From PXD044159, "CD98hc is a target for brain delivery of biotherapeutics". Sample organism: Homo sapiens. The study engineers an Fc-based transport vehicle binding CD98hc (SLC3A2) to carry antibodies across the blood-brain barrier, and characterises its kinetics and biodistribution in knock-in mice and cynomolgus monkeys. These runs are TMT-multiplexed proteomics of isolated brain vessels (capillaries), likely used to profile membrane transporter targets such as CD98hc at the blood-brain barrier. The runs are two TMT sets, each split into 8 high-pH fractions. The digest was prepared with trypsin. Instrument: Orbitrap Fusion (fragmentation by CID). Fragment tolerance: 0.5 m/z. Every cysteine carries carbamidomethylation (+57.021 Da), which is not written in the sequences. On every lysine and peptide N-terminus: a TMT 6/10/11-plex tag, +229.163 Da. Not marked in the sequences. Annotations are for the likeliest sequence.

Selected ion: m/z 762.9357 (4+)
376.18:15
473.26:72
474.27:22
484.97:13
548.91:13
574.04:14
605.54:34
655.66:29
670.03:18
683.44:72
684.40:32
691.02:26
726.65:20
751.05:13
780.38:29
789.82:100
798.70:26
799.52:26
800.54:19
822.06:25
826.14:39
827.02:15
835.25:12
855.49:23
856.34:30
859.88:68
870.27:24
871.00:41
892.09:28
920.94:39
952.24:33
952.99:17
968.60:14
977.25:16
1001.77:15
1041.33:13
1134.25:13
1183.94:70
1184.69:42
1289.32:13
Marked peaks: y1 +K 376.18, y2 +P 473.26, y4 +PI 683.44, y8++ 574.04, y9++ +Y 655.66, y10++ +A 691.02, y13++ +GSA 798.70, y14++ +D 856.34, y15++ +E 920.94, y16++ +L 977.25, y17++ +Q 1041.33, b6 855.49, b7 +I 968.60, b8++ +Q 548.91, b9++ +L 605.54, b10++ +E 670.03, b14++ 835.25, b15++ +A 870.27, b16++ +Y 952.24, b17++ +V 1001.77, b19++ +QH 1134.25, b20++ +V 1183.94, b14-H2O++ 826.14, y2 13C 474.27, y4 13C 684.40
Hits:
1. LIDGQVIQLEDGSAAYVQHVPIPK (very strong)
Modifications: only the fixed ones
Chemical formula: C133[13C]8H228N32[15N]2O40
Matched intensity: 61%
Bond coverage: 14 of 23
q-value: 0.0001
From protein: Zinc finger protein 143 (ZNF143, P52747)
Neutral mass: 3047.714 Da